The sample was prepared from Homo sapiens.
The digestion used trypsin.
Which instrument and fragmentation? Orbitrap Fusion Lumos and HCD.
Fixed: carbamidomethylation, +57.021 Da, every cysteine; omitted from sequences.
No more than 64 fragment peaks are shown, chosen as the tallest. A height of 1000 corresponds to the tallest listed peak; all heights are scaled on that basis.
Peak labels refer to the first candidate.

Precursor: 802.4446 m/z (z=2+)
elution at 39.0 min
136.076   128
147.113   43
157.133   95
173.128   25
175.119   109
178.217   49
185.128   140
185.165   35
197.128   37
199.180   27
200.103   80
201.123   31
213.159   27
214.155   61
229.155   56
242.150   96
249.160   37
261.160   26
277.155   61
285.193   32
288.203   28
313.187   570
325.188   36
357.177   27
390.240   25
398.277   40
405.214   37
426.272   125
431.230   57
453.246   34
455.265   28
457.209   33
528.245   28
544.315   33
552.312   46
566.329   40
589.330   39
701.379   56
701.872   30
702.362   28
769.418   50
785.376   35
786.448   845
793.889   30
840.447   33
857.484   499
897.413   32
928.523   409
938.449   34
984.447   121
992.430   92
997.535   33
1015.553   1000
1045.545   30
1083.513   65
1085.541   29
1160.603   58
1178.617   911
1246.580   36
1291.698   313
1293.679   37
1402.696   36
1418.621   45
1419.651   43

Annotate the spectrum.
175.119 = y_1 +R; 288.203 = y_2 +I; 786.448 = y_7; 857.484 = y_8 +A; 928.523 = y_9 +A; 1015.553 = y_10 +S; 1178.617 = y_11 +Y; 1291.698 = y_12 +L; 185.128 = b_2 +LA; 313.187 = b_3 +Q; 426.272 = b_4 +L; 589.330 = b_5 +Y; 769.418 = y_7-17; 997.535 = y_10-18; 1160.603 = y_11-18; 701.379 = y_13-18^2; 701.872 = y_13-17^2; 157.133 = a_2; 285.193 = a_3; 398.277 = a_4; 173.128 = internal SL-28; 200.103 = internal AQ; 201.123 = internal SL; 214.155 = internal QL-28; 242.150 = internal QL; 249.160 = internal LY-28; 277.155 = internal LY; 405.214 = internal QLY; 136.076 = Y immonium

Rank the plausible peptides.
LAQLYSAAPSNSLIR, 99%

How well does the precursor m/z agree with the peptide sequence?
+1.1 ppm, based on a calculated m/z of 802.4438.